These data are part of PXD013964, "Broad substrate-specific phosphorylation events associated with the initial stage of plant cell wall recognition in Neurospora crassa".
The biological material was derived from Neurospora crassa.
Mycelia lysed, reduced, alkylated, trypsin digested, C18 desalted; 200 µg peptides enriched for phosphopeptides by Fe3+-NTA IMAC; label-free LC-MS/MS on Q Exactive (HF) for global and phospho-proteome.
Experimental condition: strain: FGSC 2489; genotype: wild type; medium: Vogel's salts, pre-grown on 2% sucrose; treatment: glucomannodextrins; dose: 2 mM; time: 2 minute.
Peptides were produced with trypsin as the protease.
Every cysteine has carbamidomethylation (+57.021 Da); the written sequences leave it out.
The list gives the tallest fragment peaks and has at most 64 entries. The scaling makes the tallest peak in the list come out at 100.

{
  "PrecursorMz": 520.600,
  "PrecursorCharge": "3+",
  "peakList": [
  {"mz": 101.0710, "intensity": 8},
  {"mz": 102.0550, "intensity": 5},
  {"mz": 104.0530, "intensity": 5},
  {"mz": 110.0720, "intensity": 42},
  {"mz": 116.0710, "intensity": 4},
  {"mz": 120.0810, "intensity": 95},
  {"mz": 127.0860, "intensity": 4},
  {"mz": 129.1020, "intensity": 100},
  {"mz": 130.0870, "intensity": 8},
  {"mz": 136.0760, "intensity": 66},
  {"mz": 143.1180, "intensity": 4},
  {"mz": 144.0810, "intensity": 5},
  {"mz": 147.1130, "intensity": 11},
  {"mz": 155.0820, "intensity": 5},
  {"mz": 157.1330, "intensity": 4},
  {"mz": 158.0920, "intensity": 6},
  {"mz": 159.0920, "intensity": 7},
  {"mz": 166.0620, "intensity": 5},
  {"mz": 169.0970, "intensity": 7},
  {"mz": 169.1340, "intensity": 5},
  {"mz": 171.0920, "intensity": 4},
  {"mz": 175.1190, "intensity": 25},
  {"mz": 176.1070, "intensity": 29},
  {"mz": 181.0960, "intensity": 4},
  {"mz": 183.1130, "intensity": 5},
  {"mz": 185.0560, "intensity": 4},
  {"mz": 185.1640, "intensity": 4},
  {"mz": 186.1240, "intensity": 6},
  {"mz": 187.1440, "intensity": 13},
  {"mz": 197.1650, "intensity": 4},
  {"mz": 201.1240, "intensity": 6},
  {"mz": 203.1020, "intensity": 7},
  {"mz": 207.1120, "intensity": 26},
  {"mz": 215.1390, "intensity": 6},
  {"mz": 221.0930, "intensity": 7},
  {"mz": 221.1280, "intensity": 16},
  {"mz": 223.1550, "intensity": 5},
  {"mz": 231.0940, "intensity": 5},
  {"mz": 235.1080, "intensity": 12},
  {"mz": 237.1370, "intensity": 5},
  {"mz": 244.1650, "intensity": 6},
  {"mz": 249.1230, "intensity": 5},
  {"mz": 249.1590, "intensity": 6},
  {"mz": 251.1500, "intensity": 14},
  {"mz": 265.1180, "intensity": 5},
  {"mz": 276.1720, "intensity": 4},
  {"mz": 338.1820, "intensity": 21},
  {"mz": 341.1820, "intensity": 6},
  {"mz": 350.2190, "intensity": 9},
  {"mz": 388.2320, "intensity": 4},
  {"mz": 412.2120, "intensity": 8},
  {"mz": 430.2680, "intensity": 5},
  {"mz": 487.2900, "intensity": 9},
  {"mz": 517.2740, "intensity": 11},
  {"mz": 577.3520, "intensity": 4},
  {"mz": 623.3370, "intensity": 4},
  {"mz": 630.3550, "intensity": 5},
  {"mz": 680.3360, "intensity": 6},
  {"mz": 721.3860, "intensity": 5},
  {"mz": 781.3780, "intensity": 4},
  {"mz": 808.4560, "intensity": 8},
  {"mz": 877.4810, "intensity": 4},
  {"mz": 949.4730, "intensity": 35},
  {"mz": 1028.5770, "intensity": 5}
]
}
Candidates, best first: unidentified
Precursor neutral mass: 1558.778 Da